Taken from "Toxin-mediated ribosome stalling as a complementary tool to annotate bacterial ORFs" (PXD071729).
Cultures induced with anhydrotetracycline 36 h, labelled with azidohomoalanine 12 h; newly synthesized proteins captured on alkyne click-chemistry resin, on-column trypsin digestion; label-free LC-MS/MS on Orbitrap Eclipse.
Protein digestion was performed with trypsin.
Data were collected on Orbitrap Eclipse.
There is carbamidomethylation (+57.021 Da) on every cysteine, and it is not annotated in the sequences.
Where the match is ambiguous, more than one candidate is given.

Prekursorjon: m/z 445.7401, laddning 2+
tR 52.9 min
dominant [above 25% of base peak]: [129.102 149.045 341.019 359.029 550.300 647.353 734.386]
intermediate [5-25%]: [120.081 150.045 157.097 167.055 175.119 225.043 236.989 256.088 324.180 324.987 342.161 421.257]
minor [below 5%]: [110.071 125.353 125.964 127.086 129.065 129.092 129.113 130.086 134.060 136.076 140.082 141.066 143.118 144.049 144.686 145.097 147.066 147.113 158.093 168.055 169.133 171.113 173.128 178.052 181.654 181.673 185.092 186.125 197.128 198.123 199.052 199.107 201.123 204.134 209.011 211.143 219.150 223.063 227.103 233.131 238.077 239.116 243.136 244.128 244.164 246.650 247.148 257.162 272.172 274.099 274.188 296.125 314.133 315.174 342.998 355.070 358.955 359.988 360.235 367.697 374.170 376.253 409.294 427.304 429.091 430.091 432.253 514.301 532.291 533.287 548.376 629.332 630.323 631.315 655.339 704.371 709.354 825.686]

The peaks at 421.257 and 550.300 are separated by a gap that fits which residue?
With a residue mass of 129.043, glutamate (E) matches the gap of 129.043.

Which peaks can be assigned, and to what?
y1 +R 175.12, y2 +V 274.19, y3 +F 421.26, y4 +E 550.30, y5 +P 647.35, y5^2+ 324.18, y6 +S 734.39, y6^2+ 367.70, b2 +GV 157.10, b3 +S 244.13, y1-NH3 158.09, y2-NH3 257.16, y4-H2O 532.29, y5-NH3 630.32, y5-H2O^2+ 315.17, a2 129.10, internal-SPE-H2O 296.13, internal-SPE 314.13, internal-PEF 374.17, F immonium 120.08, R immonium 129.11

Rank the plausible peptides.
GVSPEFVR
Probability correct: 99%

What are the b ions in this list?
b2 and b3.

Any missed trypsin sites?
The peptide contains none.

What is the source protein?
Probable short-chain type dehydrogenase/reductase (Rv1882c, O07749), residues 255 to 262.